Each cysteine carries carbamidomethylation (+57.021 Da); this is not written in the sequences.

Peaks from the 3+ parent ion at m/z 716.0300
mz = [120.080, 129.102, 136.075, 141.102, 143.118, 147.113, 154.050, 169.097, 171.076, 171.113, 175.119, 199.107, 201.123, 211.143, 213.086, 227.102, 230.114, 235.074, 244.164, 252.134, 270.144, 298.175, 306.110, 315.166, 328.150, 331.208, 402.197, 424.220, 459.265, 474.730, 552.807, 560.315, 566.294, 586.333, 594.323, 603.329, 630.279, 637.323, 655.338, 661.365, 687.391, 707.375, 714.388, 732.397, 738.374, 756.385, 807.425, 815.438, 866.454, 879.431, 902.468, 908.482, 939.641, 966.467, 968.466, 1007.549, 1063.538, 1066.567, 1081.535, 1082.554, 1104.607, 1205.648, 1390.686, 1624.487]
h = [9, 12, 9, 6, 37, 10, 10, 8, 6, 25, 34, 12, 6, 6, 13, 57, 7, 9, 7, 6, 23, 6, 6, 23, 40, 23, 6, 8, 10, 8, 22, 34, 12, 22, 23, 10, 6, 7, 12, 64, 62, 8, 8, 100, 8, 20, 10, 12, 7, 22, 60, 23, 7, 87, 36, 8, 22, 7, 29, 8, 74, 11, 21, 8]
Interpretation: AVGSPATATPDLVSM(+15.99)ATTQGVR (almost certain)
Modifications: oxidation on M15
Chemical formula: C89H152N26O33S
Calculated monoisotopic mass: 2145.0736 Da
Mass error: -2.5 ppm
Cleavages seen: 14 of 21
Protein: E1A-binding protein p400 (EP400, Q96L91)
Taxon: Homo sapiens
Precursor neutral mass: 2145.068 Da
Peak annotations:
| m/z | ion |
|---|---|
| 141.102 | internal PA-28 |
| 143.118 | a2 |
| 169.097 | internal PA |
| 171.113 | b2 |
| 175.119 | y1 |
| 199.107 | internal TP |
| 213.086 | internal PD |
| 230.114 | internal TQ |
| 235.074 | internal SM(+15.99) |
| 252.134 | internal PAT-18 |
| 270.144 | internal PAT |
| 306.110 | internal SM(+15.99)A |
| 315.166 | b4 |
| 331.208 | y3 |
| 402.197 | internal ATTQ |
| 459.265 | y4 |
| 474.730 | y9-18^2 |
| 560.315 | y5 |
| 566.294 | b7-18 |
| 637.323 | b8-18 |
| 655.338 | b8 |
| 661.365 | y6 |
| 714.388 | y7-18 |
| 732.397 | y7 |
| 738.374 | b9-18 |
| 756.385 | b9 |
| 815.438 | y8-64 |
| 879.431 | y8 |
| 902.468 | y9-64 |
| 966.467 | y9 |
| 968.466 | b11 |
| 1063.538 | b12-18 |
| 1081.535 | b12 |
| 1390.686 | y13 |

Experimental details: The sample derives from Homo sapiens. The sample was digested using trypsin. Fragmentation: HCD.